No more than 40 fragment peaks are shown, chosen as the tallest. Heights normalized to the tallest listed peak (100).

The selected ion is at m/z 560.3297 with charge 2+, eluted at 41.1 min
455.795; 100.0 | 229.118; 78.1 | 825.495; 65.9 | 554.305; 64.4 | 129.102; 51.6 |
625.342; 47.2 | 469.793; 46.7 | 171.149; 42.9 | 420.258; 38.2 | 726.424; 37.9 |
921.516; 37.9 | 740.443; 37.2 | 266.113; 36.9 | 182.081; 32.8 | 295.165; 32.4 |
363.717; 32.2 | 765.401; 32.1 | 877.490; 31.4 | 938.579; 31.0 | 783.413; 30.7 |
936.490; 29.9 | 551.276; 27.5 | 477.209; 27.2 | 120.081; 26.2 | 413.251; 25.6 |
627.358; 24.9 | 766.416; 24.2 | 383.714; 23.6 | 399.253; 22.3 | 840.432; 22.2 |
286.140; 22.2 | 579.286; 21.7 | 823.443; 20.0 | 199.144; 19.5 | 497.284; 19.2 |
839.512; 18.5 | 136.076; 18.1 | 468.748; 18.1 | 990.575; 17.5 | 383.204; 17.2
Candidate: VVKRQDVLY [very high, 99%]
Mods: none
Molecular formula: C51H86N14O14
Monoisotopic mass: 1118.6448 Da
Explained intensity: 31%
Bond coverage: 4 of 8
Neutral mass: 1118.645 Da
Order not fixed by the main ion series: K3-D6
Peak labels: {"immonium Y": 136.08, "a2": 171.15, "y1": 182.08, "b2": 199.14, "y2": 295.17, "b6^2": 363.72, "b7^2": 413.25, "b8^2": 469.79, "b6": 726.42, "b7": 825.50, "y7": 921.52, "b8": 938.58}

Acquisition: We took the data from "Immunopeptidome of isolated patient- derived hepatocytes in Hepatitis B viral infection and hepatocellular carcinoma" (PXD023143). Organism of origin: Homo sapiens. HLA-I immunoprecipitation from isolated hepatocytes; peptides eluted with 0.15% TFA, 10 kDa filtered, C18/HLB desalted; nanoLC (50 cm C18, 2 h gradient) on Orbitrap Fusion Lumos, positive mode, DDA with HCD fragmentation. Experimental condition: extract: HLA-I bound peptides (immunoprecipitation). The workflow contained no protease digestion step. MS/MS on Orbitrap Fusion Lumos, fragmentation by HCD.